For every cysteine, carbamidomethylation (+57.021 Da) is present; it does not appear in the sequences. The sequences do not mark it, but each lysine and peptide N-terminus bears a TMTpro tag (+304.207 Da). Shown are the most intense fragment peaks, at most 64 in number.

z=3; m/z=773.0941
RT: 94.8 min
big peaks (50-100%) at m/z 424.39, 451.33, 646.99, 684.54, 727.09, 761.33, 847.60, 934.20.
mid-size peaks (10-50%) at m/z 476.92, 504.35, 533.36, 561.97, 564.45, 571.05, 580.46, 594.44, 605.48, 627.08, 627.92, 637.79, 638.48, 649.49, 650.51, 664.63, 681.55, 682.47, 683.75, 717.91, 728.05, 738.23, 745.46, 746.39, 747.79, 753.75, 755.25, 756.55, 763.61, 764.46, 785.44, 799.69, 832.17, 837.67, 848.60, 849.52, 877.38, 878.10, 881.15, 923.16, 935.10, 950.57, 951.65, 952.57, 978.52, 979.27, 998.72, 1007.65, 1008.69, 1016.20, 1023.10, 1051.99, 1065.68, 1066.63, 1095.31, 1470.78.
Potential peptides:
- WYNLAIGSTCPWLK | 99%
Modifications: only the fixed ones | Elemental formula: C97[13C]14H167N21[15N]4O26S | Theoretical neutral mass: 2316.2586 Da | Explained intensity: 47% | Bonds covered: 8 of 13 | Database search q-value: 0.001 | Protein: Protein AMBP (AMBP, P02760) | Location: 44-57 | Species: Homo sapiens | Residues whose order the peaks leave open: W1-A5, P11-W12
Fragment assignments:
424.39  y(4)^2
451.33  y(1)
504.35  y(5)^2
561.97  b(7)^2
564.45  y(2)
605.48  b(8)^2
627.08  y(8)^2
646.99  b(9)-H2O^2
683.75  y(9)^2
727.09  b(10)-H2O^2
847.60  y(4)
848.60  y(4)+i
934.20  b(13)^2
952.57  b(5)
1007.65  y(5)
1008.69  y(5)+i
1065.68  b(6)
1066.63  b(6)+i
1470.78  b(10)

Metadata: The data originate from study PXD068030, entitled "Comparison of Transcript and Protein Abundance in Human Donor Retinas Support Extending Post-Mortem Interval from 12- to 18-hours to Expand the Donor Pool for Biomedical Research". The sample material stems from Homo sapiens. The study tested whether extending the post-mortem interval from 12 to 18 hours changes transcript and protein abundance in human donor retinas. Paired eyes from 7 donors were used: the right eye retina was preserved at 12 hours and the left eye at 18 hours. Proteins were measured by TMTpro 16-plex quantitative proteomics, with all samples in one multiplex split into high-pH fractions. The protease here was trypsin. Fragment spectra were generated by CID and measured on Orbitrap Eclipse. Fragment masses are of low resolution, good to about 0.5 m/z.